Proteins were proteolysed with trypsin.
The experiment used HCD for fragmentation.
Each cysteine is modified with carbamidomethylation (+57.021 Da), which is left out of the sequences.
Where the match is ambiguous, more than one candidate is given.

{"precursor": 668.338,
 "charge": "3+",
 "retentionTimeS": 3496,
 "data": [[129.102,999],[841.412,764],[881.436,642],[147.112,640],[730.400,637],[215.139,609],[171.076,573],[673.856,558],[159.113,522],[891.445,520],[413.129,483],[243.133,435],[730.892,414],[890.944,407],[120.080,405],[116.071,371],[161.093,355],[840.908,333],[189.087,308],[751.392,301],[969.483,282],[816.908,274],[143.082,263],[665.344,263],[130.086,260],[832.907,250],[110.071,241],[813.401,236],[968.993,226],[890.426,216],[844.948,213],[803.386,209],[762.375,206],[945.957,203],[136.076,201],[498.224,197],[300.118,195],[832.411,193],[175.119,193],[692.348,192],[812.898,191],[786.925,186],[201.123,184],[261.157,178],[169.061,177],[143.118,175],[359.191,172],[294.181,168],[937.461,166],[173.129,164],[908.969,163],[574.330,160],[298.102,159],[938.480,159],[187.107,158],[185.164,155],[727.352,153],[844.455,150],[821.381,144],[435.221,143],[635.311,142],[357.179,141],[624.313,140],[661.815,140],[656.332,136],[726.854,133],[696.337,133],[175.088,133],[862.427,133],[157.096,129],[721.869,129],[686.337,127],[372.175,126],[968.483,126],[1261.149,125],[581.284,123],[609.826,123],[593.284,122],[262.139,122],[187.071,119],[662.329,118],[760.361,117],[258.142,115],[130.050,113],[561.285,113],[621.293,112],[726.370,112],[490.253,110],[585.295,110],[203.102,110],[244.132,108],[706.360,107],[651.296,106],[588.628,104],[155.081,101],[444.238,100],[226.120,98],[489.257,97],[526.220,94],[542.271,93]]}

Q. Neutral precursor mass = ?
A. Computed: 2001.992 Da. Method: (m/z − 1.00728) × 3.

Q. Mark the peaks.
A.
  147.112 y1
  261.157 y2
  435.221 y4
  706.360 y7
  489.257 y9++
  609.826 y11++
  673.856 y12++
  730.400 y13++
  786.925 y14++
  844.455 y15++
  908.969 y16++
  187.071 b2
  129.102 y1-H2O
  130.086 y1-NH3
  244.132 y2-NH3
  803.386 y8-H2O
  665.344 y12-NH3++
  721.869 y13-NH3++
  169.061 b2-H2O
  298.102 b3-H2O
  413.129 b4-H2O
  526.220 b5-H2O
  662.329 precursor-H2O+++
  359.191 SAIS internal

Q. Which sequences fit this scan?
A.
1) EGEDLIQQLRDSAISSNK - 0.99